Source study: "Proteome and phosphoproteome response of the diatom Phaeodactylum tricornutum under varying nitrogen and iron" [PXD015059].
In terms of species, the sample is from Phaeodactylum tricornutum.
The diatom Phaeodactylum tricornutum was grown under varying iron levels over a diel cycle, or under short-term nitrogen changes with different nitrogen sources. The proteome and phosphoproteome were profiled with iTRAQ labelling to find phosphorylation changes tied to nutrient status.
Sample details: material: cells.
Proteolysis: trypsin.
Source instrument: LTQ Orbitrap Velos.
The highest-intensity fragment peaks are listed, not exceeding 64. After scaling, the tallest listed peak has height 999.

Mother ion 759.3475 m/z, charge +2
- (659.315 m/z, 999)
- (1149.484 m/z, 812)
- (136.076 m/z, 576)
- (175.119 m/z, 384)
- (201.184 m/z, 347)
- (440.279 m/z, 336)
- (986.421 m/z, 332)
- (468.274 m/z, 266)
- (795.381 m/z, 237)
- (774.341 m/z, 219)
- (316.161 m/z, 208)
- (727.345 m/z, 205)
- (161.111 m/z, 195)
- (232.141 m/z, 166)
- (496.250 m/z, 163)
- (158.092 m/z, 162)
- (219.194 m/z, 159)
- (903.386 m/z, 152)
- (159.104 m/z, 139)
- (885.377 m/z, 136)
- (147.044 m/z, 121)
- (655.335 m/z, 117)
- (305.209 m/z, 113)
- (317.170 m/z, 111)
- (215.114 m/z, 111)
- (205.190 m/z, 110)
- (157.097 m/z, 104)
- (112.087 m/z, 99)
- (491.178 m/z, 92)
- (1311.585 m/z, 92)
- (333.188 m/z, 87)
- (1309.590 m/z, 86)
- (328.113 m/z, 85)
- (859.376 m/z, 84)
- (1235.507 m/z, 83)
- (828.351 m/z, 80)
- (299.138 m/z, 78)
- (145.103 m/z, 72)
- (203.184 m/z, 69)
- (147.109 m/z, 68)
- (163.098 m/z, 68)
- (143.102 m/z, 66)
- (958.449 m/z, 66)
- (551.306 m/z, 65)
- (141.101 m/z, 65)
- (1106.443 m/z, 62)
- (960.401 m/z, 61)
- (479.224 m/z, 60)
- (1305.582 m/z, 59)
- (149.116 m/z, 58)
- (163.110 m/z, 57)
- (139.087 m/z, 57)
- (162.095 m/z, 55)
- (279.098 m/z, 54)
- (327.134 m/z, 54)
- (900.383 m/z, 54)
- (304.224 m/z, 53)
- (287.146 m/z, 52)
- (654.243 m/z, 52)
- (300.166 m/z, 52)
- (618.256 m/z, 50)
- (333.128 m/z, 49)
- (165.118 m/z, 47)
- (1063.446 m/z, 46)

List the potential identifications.
1. (+304.21)-YM(+15.99)EDYYTGR [high]

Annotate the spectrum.
112.087 (imm. R-NH3) | 136.076 (imm. Y) | 158.092 (y1-NH3) | 175.119 (y1) | 215.114 (y2-NH3) | 232.141 (y2) | 279.098 (internal DY) | 299.138 (internal YY-CO) | 316.161 (y3-NH3) | 327.134 (internal YY) | 333.188 (y3) | 440.279 (a1) | 468.274 (b1) | 479.224 (y4-NH3) | 496.250 (y4) | 659.315 (y5) | 727.345 (precursor-CH4SO++) | 774.341 (y6) | 795.381 (b4-CH4SO) | 859.376 (b4) | 885.377 (y7-H2O) | 903.386 (y7) | 958.449 (b5-CH4SO) | 986.421 (y8-CH4SO)

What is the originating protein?
Calcineurin-like phosphoesterase domain-containing protein (PTTT1_LOCUS41649, A0A8J9SC46), residues 54 to 62.

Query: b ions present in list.
b1 and b4.